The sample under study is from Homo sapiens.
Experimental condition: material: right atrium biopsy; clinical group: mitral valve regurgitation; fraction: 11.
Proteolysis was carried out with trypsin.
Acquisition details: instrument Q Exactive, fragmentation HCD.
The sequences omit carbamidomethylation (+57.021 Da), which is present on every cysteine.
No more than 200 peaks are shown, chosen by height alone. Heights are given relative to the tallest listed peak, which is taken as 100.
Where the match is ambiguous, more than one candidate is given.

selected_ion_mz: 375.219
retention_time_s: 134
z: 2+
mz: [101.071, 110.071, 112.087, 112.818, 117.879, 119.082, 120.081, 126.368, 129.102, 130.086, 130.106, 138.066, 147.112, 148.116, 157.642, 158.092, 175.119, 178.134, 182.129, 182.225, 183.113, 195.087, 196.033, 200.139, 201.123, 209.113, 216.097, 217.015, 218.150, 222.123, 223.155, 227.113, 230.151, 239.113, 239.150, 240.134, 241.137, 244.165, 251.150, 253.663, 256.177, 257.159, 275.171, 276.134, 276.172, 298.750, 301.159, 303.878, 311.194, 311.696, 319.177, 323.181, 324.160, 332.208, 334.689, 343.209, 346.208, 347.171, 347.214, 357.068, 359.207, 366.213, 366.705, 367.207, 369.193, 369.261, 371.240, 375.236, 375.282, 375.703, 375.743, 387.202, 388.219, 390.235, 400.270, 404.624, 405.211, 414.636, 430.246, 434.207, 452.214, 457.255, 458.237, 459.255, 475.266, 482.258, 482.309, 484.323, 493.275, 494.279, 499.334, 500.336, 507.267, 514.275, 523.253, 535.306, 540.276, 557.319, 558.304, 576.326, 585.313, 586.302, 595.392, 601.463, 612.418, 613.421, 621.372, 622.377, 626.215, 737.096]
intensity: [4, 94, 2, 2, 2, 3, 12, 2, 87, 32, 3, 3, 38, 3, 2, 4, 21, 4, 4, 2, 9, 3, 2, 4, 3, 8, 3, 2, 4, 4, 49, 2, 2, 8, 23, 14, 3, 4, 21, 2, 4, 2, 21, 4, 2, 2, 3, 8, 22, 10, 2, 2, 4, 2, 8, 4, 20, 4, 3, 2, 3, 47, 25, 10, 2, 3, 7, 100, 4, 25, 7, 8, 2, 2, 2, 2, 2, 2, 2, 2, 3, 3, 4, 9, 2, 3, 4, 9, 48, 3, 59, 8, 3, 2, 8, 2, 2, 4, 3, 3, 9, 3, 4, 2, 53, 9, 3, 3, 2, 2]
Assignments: 147.112 is y1 +K; 218.150 is y2 +A; 275.171 is y3 +G; 346.208 is y4 +A; 493.275 is y5 +F; 621.372 is y6 +K; 257.159 is b2 +QK; 475.266 is b4 +FA; 129.102 is y1-H2O; 130.086 is y1-NH3; 200.139 is y2-H2O; 201.123 is y2-NH3; 239.150 is b2-H2O; 240.134 is b2-NH3; 387.202 is b3-NH3; 457.255 is b4-H2O; 458.237 is b4-NH3; 514.275 is b5-H2O; 585.313 is b6-H2O; 586.302 is b6-NH3; 101.071 is a1; 366.213 is p-H2O^2+; 366.705 is p-NH3^2+; 276.134 is int FAG; 347.171 is int FAGA; 120.081 is imm. F; 130.106 is y1-H2O iso1; 148.116 is y1 iso1; 241.137 is b2-NH3 iso1; 276.172 is y3 iso1; 347.214 is y4 iso1; 367.207 is p-NH3^2+ iso1; 494.279 is y5 iso1; 622.377 is y6 iso1
Best candidate: QKFAGAK (confidence 99%)
Chemical formula: C34H56N10O9
Calculated mass: 748.4232 Da
Cleavages seen: 6 of 6
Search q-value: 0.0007
Organism: Homo sapiens
Observed mass: 748.423 Da
Residues the ladder does not order: none